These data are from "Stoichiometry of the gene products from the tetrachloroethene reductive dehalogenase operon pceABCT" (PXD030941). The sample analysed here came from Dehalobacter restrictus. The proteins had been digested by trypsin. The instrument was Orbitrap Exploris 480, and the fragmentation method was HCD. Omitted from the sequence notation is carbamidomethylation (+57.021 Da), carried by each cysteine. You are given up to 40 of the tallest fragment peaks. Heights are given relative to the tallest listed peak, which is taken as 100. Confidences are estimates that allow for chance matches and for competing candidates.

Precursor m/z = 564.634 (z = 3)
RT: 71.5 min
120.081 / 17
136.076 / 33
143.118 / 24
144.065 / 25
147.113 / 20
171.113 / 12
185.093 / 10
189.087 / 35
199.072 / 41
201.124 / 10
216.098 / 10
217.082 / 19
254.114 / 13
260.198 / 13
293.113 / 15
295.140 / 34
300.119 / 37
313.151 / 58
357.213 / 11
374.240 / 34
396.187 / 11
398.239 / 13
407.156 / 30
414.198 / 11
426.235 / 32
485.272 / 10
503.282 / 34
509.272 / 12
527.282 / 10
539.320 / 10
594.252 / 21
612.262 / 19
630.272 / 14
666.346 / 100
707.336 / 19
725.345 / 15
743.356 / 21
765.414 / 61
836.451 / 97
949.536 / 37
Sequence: DTTPSQILAVYENLK
Probability correct: 0.99
Calculated mass: 1690.8778 Da
Explained intensity: 85%
Backbone bonds with an ion: 10 of 14
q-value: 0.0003
Protein match: Pyruvate:ferredoxin oxidoreductase (nifJ, A0A857DFJ8)
Neutral mass: 1690.880 Da
Peak assignments: y1+ 147.113 | y2+ 260.198 | y3+ 374.240 | y4+ 503.282 | y5+ 666.346 | y6+ 765.414 | y7+ 836.451 | y8+ 949.536 | b2+ 217.082 | b6+ 630.272 | b7+ 743.356 | y3-NH3+ 357.213 | y4-H2O+ 485.272 | b2-H2O+ 199.072 | b3-H2O+ 300.119 | b6-H2O+ 612.262 | b7-H2O+ 725.345 | a2+ 189.087 | internal AV-CO 143.118 | internal AV 171.113 | internal PS 185.093 | internal SQ 216.098 | internal YE 293.113 | internal PSQ-H2O 295.140 | internal PSQ 313.151 | internal YEN 407.156 | internal TPSQ 414.198 | internal PSQI 426.235 | internal PSQIL 539.320 | immonium Y 136.076